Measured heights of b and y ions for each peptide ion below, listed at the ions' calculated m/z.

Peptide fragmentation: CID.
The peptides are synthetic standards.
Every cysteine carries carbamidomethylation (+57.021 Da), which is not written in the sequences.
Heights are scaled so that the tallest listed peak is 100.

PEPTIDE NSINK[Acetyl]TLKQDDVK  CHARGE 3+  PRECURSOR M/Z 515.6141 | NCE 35
m/z:202.082 | intensity:8 | ion:b2
m/z:246.181 | intensity:33 | ion:y2
m/z:315.166 | intensity:9 | ion:b3
m/z:361.208 | intensity:2 | ion:y3
m/z:366.698 | intensity:1 | ion:y6(2+)
m/z:423.240 | intensity:1 | ion:y7(2+)
m/z:471.274 | intensity:2 | ion:b8(2+)
m/z:473.764 | intensity:2 | ion:y8(2+)
m/z:476.235 | intensity:1 | ion:y4
m/z:558.817 | intensity:6 | ion:y9(2+)
m/z:592.817 | intensity:2 | ion:b10(2+)
m/z:604.294 | intensity:2 | ion:y5
m/z:615.838 | intensity:52 | ion:y10(2+)
m/z:650.331 | intensity:42 | ion:b11(2+)
m/z:672.380 | intensity:100 | ion:y11(2+)
m/z:700.362 | intensity:1 | ion:b6
m/z:715.896 | intensity:23 | ion:y12(2+)

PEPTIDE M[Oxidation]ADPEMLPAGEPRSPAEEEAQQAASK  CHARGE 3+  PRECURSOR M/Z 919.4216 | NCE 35
m/z:334.107 | intensity:3 | ion:b3
m/z:673.315 | intensity:1 | ion:y13(2+)
m/z:691.243 | intensity:4 | ion:b6
m/z:703.373 | intensity:1 | ion:y7
m/z:799.892 | intensity:15 | ion:y15(2+)
m/z:804.327 | intensity:22 | ion:b7
m/z:833.882 | intensity:2 | ion:b16(2+)
m/z:864.413 | intensity:3 | ion:y16(2+)
m/z:892.924 | intensity:10 | ion:y17(2+)
m/z:898.403 | intensity:11 | ion:b17(2+)
m/z:901.379 | intensity:5 | ion:b8
m/z:961.458 | intensity:1 | ion:y9
m/z:972.417 | intensity:1 | ion:b9
m/z:976.969 | intensity:100 | ion:y19(2+)
m/z:1033.511 | intensity:19 | ion:y20(2+)
m/z:1099.031 | intensity:3 | ion:y21(2+)
m/z:1158.481 | intensity:4 | ion:b11
m/z:1163.553 | intensity:2 | ion:y22(2+)
m/z:1212.079 | intensity:46 | ion:y23(2+)
m/z:1226.541 | intensity:1 | ion:b23(2+)
m/z:1269.593 | intensity:6 | ion:y24(2+)

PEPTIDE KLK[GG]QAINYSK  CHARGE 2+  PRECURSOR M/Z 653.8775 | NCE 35
m/z:234.145 | intensity:43 | ion:y2
m/z:242.186 | intensity:11 | ion:b2
m/z:312.671 | intensity:2 | ion:y5(2+)
m/z:342.214 | intensity:1 | ion:b5(2+)
m/z:348.190 | intensity:4 | ion:y6(2+)
m/z:397.208 | intensity:48 | ion:y3
m/z:398.756 | intensity:4 | ion:b6(2+)
m/z:455.777 | intensity:5 | ion:b7(2+)
m/z:484.324 | intensity:46 | ion:b3
m/z:511.251 | intensity:100 | ion:y4
m/z:533.288 | intensity:51 | ion:y8(2+)
m/z:537.309 | intensity:22 | ion:b8(2+)
m/z:580.825 | intensity:33 | ion:b9(2+)
m/z:589.830 | intensity:73 | ion:y9(2+)
m/z:612.383 | intensity:19 | ion:b4
m/z:624.335 | intensity:35 | ion:y5
m/z:683.420 | intensity:23 | ion:b5
m/z:695.372 | intensity:49 | ion:y6
m/z:796.504 | intensity:85 | ion:b6
m/z:823.431 | intensity:69 | ion:y7
m/z:910.547 | intensity:51 | ion:b7
m/z:1065.569 | intensity:63 | ion:y8
m/z:1073.610 | intensity:58 | ion:b8
m/z:1160.642 | intensity:43 | ion:b9
m/z:1178.653 | intensity:60 | ion:y9

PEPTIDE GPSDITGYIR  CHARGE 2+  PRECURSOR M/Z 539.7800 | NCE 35
m/z:175.119 | intensity:4 | ion:y1
m/z:242.114 | intensity:4 | ion:b3
m/z:288.203 | intensity:8 | ion:y2
m/z:357.140 | intensity:14 | ion:b4
m/z:451.266 | intensity:10 | ion:y3
m/z:462.743 | intensity:2 | ion:y8(2+)
m/z:470.225 | intensity:36 | ion:b5
m/z:508.288 | intensity:47 | ion:y4
m/z:511.269 | intensity:10 | ion:y9(2+)
m/z:571.272 | intensity:11 | ion:b6
m/z:609.336 | intensity:100 | ion:y5
m/z:628.294 | intensity:3 | ion:b7
m/z:722.420 | intensity:24 | ion:y6
m/z:791.357 | intensity:7 | ion:b8
m/z:837.446 | intensity:15 | ion:y7
m/z:904.441 | intensity:7 | ion:b9
m/z:924.479 | intensity:21 | ion:y8

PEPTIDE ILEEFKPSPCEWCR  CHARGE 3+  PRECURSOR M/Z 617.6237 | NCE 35
m/z:227.175 | intensity:7 | ion:b2
m/z:356.218 | intensity:2 | ion:b3
m/z:454.181 | intensity:4 | ion:y6(2+)
m/z:485.261 | intensity:2 | ion:b4
m/z:521.229 | intensity:2 | ion:y3
m/z:546.224 | intensity:4 | ion:y8(2+)
m/z:610.271 | intensity:3 | ion:y9(2+)
m/z:650.271 | intensity:2 | ion:y4
m/z:683.805 | intensity:11 | ion:y10(2+)
m/z:748.326 | intensity:14 | ion:y11(2+)
m/z:812.848 | intensity:100 | ion:y12(2+)
m/z:869.390 | intensity:10 | ion:y13(2+)
m/z:944.509 | intensity:2 | ion:b8
m/z:1091.440 | intensity:1 | ion:y8

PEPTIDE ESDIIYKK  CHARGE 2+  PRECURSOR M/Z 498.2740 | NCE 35
m/z:147.113 | intensity:16 | ion:y1
m/z:217.082 | intensity:8 | ion:b2
m/z:275.208 | intensity:26 | ion:y2
m/z:276.181 | intensity:8 | ion:y4(2+)
m/z:332.109 | intensity:34 | ion:b3
m/z:332.723 | intensity:39 | ion:y5(2+)
m/z:390.237 | intensity:45 | ion:y6(2+)
m/z:425.221 | intensity:13 | ion:b7(2+)
m/z:433.753 | intensity:76 | ion:y7(2+)
m/z:438.271 | intensity:95 | ion:y3
m/z:445.193 | intensity:53 | ion:b4
m/z:551.355 | intensity:100 | ion:y4
m/z:558.277 | intensity:16 | ion:b5
m/z:664.439 | intensity:47 | ion:y5
m/z:721.340 | intensity:34 | ion:b6
m/z:779.466 | intensity:45 | ion:y6
m/z:849.435 | intensity:37 | ion:b7
m/z:866.498 | intensity:21 | ion:y7

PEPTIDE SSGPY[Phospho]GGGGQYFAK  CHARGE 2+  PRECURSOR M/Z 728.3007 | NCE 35
m/z:218.150 | intensity:1 | ion:y2
m/z:365.218 | intensity:4 | ion:y3
m/z:528.282 | intensity:5 | ion:y4
m/z:564.232 | intensity:1 | ion:y10(2+)
m/z:572.175 | intensity:3 | ion:b5
m/z:612.758 | intensity:56 | ion:y11(2+)
m/z:641.269 | intensity:100 | ion:y12(2+)
m/z:656.340 | intensity:1 | ion:y5
m/z:684.785 | intensity:5 | ion:y13(2+)
m/z:713.362 | intensity:3 | ion:y6
m/z:770.383 | intensity:4 | ion:y7
m/z:827.405 | intensity:7 | ion:y8
m/z:884.426 | intensity:12 | ion:y9
m/z:928.320 | intensity:2 | ion:b10
m/z:1091.383 | intensity:3 | ion:b11
m/z:1127.456 | intensity:2 | ion:y10
m/z:1224.509 | intensity:1 | ion:y11
m/z:1238.451 | intensity:2 | ion:b12
m/z:1309.489 | intensity:3 | ion:b13

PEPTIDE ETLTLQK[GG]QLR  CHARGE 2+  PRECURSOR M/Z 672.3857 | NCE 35
m/z:231.098 | intensity:2 | ion:b2
m/z:288.203 | intensity:14 | ion:y2
m/z:344.182 | intensity:3 | ion:b3
m/z:393.733 | intensity:4 | ion:y5(2+)
m/z:416.262 | intensity:35 | ion:y3
m/z:445.229 | intensity:6 | ion:b4
m/z:450.275 | intensity:12 | ion:y6(2+)
m/z:500.799 | intensity:31 | ion:y7(2+)
m/z:557.341 | intensity:32 | ion:y8(2+)
m/z:558.313 | intensity:16 | ion:b5
m/z:585.330 | intensity:3 | ion:b9(2+)
m/z:607.864 | intensity:11 | ion:y9(2+)
m/z:658.399 | intensity:53 | ion:y4
m/z:686.372 | intensity:3 | ion:b6
m/z:786.458 | intensity:100 | ion:y5
m/z:899.542 | intensity:48 | ion:y6
m/z:928.510 | intensity:9 | ion:b7
m/z:1000.590 | intensity:37 | ion:y7
m/z:1056.568 | intensity:6 | ion:b8
m/z:1113.674 | intensity:5 | ion:y8
m/z:1169.652 | intensity:14 | ion:b9

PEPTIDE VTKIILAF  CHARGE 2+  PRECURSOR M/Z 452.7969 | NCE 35
m/z:166.086 | intensity:69 | ion:y1
m/z:201.123 | intensity:16 | ion:b2
m/z:237.123 | intensity:32 | ion:y2
m/z:329.218 | intensity:4 | ion:b3
m/z:334.739 | intensity:2 | ion:b6(2+)
m/z:350.207 | intensity:27 | ion:y3
m/z:370.257 | intensity:27 | ion:b7(2+)
m/z:403.263 | intensity:1 | ion:y7(2+)
m/z:442.302 | intensity:5 | ion:b4
m/z:463.292 | intensity:4 | ion:y4
m/z:555.386 | intensity:39 | ion:b5
m/z:576.376 | intensity:7 | ion:y5
m/z:668.471 | intensity:43 | ion:b6
m/z:704.471 | intensity:43 | ion:y6
m/z:739.508 | intensity:100 | ion:b7
m/z:805.518 | intensity:10 | ion:y7

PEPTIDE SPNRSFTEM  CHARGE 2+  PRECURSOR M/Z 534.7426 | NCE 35
m/z:185.092 | intensity:5 | ion:b2
m/z:228.122 | intensity:9 | ion:b4(2+)
m/z:279.101 | intensity:15 | ion:y2
m/z:345.172 | intensity:2 | ion:b6(2+)
m/z:380.149 | intensity:20 | ion:y3
m/z:385.679 | intensity:4 | ion:y6(2+)
m/z:395.696 | intensity:10 | ion:b7(2+)
m/z:442.700 | intensity:28 | ion:y7(2+)
m/z:455.236 | intensity:21 | ion:b4
m/z:460.217 | intensity:100 | ion:b8(2+)
m/z:491.227 | intensity:15 | ion:y8(2+)
m/z:542.268 | intensity:8 | ion:b5
m/z:614.249 | intensity:7 | ion:y5
m/z:689.337 | intensity:61 | ion:b6
m/z:770.350 | intensity:4 | ion:y6
m/z:790.384 | intensity:71 | ion:b7
m/z:884.393 | intensity:10 | ion:y7
m/z:919.427 | intensity:75 | ion:b8

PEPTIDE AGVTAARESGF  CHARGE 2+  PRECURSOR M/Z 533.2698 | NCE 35
m/z:166.086 | intensity:14 | ion:y1
m/z:223.108 | intensity:36 | ion:y2
m/z:228.134 | intensity:16 | ion:b3
m/z:298.145 | intensity:1 | ion:y5(2+)
m/z:310.140 | intensity:12 | ion:y3
m/z:314.182 | intensity:2 | ion:b7(2+)
m/z:329.182 | intensity:22 | ion:b4
m/z:378.704 | intensity:3 | ion:b8(2+)
m/z:400.219 | intensity:38 | ion:b5
m/z:419.706 | intensity:38 | ion:y8(2+)
m/z:422.220 | intensity:18 | ion:b9(2+)
m/z:439.182 | intensity:17 | ion:y4
m/z:450.730 | intensity:29 | ion:b10(2+)
m/z:469.241 | intensity:46 | ion:y9(2+)
m/z:471.256 | intensity:30 | ion:b6
m/z:497.751 | intensity:13 | ion:y10(2+)
m/z:595.283 | intensity:43 | ion:y5
m/z:627.357 | intensity:28 | ion:b7
m/z:666.321 | intensity:99 | ion:y6
m/z:737.358 | intensity:77 | ion:y7
m/z:756.400 | intensity:29 | ion:b8
m/z:838.405 | intensity:100 | ion:y8
m/z:843.432 | intensity:74 | ion:b9
m/z:900.453 | intensity:36 | ion:b10
m/z:937.474 | intensity:2 | ion:y9
m/z:994.495 | intensity:1 | ion:y10